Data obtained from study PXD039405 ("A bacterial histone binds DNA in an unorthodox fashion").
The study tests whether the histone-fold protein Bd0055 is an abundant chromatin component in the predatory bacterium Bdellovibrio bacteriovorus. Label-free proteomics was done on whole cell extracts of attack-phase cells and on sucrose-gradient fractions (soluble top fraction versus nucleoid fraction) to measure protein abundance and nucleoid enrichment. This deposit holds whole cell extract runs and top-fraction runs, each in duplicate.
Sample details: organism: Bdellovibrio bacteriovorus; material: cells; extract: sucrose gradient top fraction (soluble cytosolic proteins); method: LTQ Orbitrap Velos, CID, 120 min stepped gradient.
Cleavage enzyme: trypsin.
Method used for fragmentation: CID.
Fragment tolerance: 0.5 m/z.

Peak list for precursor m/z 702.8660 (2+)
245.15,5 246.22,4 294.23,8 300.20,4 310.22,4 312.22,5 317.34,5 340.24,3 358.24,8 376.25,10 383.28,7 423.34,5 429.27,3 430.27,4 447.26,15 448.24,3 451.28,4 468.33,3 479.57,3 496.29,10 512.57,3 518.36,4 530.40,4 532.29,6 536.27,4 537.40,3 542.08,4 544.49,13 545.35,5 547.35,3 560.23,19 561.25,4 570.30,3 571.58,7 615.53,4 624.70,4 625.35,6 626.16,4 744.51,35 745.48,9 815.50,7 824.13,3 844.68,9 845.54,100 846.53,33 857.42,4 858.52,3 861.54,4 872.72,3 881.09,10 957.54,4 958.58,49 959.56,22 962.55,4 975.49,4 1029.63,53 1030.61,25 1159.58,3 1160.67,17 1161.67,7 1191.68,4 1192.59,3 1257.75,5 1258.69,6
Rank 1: M[+15.9949]PMAITAENLAVK
Estimated probability: 99%
Mods: oxidation on M1; Elemental formula: C60H105N15O19S2; Share of listed intensity explained: 77%; Backbone bonds with an ion: 11 of 12; Protein match: Beta-ketoadipyl CoA thiolase (B9G79_16285, A0A1Z3NC13); Protein positions: 156-168; Species: Bdellovibrio bacteriovorus; Observed mass: 1403.717 Da; Residues whose order the peaks leave open: A7-E8
Ion assignments:
246.22 y2
317.34 y3
430.27 y4
544.49 y5
744.51 y7
845.54 y8
423.34 y8^2+
958.58 y9
1029.63 y10
1160.67 y11
1257.75 y12
245.15 b2
376.25 b3
447.26 b4
560.23 b5
861.54 b8
975.49 b9
1159.58 b11
1258.69 b12
300.20 y3-NH3
358.24 b3-H2O
429.27 b4-H2O
957.54 b9-H2O
532.29 a5
448.24 b4 isotope
545.35 y5 isotope
561.25 b5 isotope
745.48 y7 isotope
846.53 y8 isotope
959.56 y9 isotope
1030.61 y10 isotope
1161.67 y11 isotope